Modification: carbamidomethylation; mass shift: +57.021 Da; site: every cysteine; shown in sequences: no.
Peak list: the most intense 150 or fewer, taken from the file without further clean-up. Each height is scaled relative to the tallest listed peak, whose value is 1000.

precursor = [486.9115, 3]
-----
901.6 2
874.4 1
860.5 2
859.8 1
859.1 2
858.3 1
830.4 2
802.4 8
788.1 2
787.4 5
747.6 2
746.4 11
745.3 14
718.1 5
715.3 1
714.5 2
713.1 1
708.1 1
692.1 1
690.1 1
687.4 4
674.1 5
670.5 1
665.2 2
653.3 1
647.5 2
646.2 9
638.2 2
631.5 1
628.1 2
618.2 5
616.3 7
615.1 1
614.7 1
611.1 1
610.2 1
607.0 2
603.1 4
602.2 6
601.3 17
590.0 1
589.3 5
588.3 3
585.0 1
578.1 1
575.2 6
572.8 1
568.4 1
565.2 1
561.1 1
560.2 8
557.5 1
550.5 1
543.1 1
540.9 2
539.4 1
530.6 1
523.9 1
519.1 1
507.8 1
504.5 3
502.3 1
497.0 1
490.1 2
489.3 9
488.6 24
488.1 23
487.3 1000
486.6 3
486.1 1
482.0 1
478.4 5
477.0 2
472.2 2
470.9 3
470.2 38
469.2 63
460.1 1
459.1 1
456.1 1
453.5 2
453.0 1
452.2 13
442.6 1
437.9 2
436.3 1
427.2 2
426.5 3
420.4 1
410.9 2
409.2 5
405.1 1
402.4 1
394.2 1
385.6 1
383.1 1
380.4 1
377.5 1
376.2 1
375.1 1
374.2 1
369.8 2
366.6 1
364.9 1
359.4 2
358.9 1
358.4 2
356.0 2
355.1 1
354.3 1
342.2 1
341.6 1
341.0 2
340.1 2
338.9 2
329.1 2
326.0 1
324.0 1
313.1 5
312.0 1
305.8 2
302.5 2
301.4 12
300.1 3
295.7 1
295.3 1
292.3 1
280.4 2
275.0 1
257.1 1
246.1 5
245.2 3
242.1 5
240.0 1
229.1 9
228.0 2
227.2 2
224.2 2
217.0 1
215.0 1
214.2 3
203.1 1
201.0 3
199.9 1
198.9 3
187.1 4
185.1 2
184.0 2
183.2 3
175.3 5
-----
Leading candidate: DRTESGVLPEEAR (confident, 99%)
PTMs: none | Elemental formula: C59H99N19O24 | Calculated monoisotopic mass: 1457.7110 Da | Precursor error: +1.1 ppm | Backbone bonds with an ion: 8 of 12 | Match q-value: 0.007 | Precursor neutral mass: 1457.713 Da | Order taken from the database: D1-E4
Matched peaks: 175.3: y1, 229.1: y2-17, 246.1: y2, 301.4: y5^2, 469.2: b9-18^2, 478.4: b9^2, 502.3: b4, 589.3: b5, 601.3: y5, 602.2: y5 13C, 646.2: b6, 745.3: b7

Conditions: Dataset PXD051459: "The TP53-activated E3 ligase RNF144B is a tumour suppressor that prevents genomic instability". Sample species: Mus musculus. The sample: material: oncogene-expressing (E1A, HRas G12V) mouse embryonic fibroblasts; genotype: Rnf144b knockdown (shRNA); medium: DMEM with 10% FBS. Digestion protease: trypsin. The fragmentation method was HCD, and the measurements were made on Orbitrap Eclipse. Fragment masses are of low resolution, good to about 0.5 m/z.